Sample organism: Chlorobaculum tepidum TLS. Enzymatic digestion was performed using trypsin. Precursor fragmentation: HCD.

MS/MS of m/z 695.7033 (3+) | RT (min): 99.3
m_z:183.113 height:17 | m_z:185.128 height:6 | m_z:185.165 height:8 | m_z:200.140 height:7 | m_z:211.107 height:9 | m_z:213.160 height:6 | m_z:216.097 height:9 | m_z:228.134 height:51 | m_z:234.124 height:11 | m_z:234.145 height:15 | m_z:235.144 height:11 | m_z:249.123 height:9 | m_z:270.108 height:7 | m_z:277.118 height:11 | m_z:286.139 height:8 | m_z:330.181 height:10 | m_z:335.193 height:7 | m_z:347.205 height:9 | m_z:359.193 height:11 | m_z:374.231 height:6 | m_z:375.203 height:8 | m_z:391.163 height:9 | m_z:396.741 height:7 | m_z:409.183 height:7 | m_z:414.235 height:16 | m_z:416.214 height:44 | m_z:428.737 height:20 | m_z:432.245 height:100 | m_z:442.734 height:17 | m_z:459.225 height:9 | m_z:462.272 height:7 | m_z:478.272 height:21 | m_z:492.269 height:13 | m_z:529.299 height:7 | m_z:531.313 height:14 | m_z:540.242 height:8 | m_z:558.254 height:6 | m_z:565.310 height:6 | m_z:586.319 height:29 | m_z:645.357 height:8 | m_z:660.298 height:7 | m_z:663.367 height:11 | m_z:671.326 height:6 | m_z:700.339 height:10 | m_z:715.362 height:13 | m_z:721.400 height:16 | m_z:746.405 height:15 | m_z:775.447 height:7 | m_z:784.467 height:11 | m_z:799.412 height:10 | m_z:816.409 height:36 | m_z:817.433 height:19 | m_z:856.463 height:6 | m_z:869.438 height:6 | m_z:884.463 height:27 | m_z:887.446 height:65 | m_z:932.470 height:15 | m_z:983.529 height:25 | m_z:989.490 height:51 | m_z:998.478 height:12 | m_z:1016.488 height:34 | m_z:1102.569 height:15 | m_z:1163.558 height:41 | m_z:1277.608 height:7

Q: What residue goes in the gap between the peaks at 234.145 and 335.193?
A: The gap comes to 101.048. The residue that fits is threonine (T), residue mass 101.048.

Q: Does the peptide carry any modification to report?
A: Negative.

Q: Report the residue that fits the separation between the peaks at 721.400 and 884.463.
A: Observed 163.063, residue mass 163.063, matched to tyrosine (Y).

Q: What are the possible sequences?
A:
* ALKHDGVYVIGDATNVPTSK - 0.99

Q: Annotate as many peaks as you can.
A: 234.145 y2, 335.193 y3, 432.245 y4, 531.313 y5, 645.357 y6, 746.405 y7, 932.470 y9, 989.490 y10, 1102.569 y11, 185.128 b2, 565.310 b5, 721.400 b7, 884.463 b8, 442.734 b8^2, 983.529 b9, 492.269 b9^2, 414.235 y4-H2O, 856.463 a8, 286.139 int IGD, 409.183 int HDGV
Likely co-fragmented peptide: LNFEATEGLGPDK/2 at m/z 695.85, with 228.134 b2, 359.193 y3, 375.203 b3, 416.214 y4, 529.299 y5, 586.319 y6, 715.362 y7, 816.409 y8, 887.446 y9, 1016.488 y10, 1163.558 y11, 1277.608 y12